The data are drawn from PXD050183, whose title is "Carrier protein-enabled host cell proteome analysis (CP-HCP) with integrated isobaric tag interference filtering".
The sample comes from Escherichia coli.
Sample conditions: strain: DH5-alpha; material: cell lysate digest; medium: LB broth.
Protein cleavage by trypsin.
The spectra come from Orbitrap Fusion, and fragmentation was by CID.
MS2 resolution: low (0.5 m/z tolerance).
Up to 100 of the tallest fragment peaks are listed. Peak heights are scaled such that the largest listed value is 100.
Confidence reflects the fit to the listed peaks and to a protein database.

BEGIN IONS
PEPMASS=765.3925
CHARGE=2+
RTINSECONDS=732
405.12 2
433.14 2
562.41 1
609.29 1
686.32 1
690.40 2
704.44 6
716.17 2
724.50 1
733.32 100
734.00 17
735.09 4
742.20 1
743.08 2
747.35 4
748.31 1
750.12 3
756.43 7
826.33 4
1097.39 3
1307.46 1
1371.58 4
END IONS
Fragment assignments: 433.14 = y2 +GK[TMT6plex], 562.41 = y3 +E, 704.44 = y5 +AA, 826.33 = b6, 1097.39 = b9 +AAE, 756.43 = prec-18(2+)
Best candidate: [TMT6plex]-GYGM[Oxidation]GDAAEGK[TMT6plex]
Reliability: fairly high
Modified residues: a TMT 6/10/11-plex tag on the N-terminus, oxidation on M4 and a TMT 6/10/11-plex tag on K11; Chemical formula: C59[13C]8H106N14[15N]2O22S; Calculated mass: 1528.7597 Da; Share of listed intensity explained: 13%; Protein: Pyruvate dehydrogenase E1 component (aceE, P0AFG9); Position in protein: 394-404; Protein's organism: Escherichia coli; Neutral mass: 1528.770 Da; Stretches of unproven order: G1-D6, G10-K11